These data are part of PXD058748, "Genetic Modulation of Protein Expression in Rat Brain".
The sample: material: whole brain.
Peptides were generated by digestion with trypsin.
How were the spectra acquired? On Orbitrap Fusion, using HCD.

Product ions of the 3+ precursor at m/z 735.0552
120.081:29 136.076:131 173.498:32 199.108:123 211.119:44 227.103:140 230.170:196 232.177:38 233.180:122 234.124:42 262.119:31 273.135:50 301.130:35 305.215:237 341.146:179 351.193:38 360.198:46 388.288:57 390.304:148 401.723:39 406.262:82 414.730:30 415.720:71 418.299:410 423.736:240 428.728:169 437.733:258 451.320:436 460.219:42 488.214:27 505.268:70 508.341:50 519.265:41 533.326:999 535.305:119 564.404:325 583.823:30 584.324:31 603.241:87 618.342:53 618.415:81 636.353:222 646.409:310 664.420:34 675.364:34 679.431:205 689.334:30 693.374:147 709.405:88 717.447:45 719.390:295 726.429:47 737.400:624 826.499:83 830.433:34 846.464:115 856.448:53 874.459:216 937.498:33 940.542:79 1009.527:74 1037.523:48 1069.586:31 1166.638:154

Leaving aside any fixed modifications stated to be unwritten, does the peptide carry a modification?
Yes. To be listed: a TMTpro tag on the N-terminus and a TMTpro tag on K13.

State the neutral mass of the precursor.
Neutral mass: 2202.144 Da; formula: (m/z − 1.00728) × 3.

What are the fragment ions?
451.320 (y1), 564.404 (y2), 679.431 (y3), 826.499 (y4), 940.542 (y5), 1069.586 (y6), 1166.638 (y7), 583.823 (y7^2), 406.262 (b1), 535.305 (b2), 636.353 (b3), 737.400 (b4), 874.459 (b5), 437.733 (b5^2), 1037.523 (b6), 519.265 (b6^2), 689.334 (b9^2), 618.342 (b3-H2O), 719.390 (b4-H2O), 856.448 (b5-H2O), 428.728 (b5-H2O^2), 709.405 (a4), 846.464 (a5), 1009.527 (a6), 199.108 (internal PE-CO), 227.103 (internal PE), 234.124 (internal NF-CO), 262.119 (internal NF), 273.135 (internal HY-CO), 301.130 (internal HY), 341.146 (internal PEN), 488.214 (internal PENF), 603.241 (internal PENFD), 120.081 (imm. F), 136.076 (imm. Y), 305.215 (tag ion), 584.324 (y7^2 13C)

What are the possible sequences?
(+304.21)-TETTHYPENFDLK(+304.21) (confidence 99%)